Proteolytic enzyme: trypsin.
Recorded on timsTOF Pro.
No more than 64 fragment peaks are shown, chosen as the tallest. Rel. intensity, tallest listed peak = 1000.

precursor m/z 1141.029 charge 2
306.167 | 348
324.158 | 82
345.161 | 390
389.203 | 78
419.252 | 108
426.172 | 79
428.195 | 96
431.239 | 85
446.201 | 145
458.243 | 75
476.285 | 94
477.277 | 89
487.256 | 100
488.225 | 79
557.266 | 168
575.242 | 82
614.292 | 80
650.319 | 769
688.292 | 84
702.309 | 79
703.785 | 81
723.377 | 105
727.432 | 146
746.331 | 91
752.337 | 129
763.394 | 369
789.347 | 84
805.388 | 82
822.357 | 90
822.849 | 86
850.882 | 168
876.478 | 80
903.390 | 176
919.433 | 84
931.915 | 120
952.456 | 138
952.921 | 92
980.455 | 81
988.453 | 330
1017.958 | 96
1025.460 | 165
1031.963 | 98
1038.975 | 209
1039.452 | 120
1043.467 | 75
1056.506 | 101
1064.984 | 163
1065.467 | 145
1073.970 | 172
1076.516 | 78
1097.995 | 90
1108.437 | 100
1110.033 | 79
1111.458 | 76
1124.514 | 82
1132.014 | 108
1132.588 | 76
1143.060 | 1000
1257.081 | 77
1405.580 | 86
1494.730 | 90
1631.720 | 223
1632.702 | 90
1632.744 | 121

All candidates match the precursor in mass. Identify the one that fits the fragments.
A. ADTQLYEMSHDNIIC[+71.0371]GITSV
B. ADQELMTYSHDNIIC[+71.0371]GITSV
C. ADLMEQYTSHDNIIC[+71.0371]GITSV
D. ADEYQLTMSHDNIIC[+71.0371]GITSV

Choose B, ADQELMTYSHDNIIC[+71.0371]GITSV. The b and y ion matches total 12 for A, 16 for B, 13 for C and 12 for D.

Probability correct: 99%
Fragment assignments: 306.167 = y3; 345.161 = int(IC[+71.0371]G); 419.252 = y4; 458.243 = int(IIC[+71.0371]G); 557.266 = b5; 650.319 = y6; 688.292 = b6; 763.394 = y7; 789.347 = b7; 876.478 = y8; 903.390 = b15++; 919.433 = y16++; 931.915 = b16++; 988.453 = b17++; 1038.975 = b18++; 1039.452 = b9; 1073.970 = b19-NH3++; 1132.014 = precursor-H2O++; 1405.580 = b12; 1631.720 = b14